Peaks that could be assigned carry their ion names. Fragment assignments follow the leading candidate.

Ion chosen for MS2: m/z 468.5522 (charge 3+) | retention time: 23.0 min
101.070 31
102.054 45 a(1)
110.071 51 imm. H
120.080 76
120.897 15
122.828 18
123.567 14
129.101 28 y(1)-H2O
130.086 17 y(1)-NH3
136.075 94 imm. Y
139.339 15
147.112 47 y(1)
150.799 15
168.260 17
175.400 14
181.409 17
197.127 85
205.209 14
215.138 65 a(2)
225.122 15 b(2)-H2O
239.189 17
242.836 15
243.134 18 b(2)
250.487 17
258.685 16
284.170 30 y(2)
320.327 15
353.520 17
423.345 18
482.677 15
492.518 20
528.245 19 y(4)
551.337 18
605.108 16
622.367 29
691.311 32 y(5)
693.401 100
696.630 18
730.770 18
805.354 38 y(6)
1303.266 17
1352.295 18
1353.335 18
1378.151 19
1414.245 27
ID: Q(+0.98)LNEINYEDHK (prob. 75%); or QLN(+0.98)EINYEDHK (prob. 20%)
Positional isomers that this scan does not fully resolve.
Observed mass: 1402.635 Da

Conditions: Sampled organism(s): Homo sapiens. The enzyme used for digestion was trypsin. Frag. method: HCD.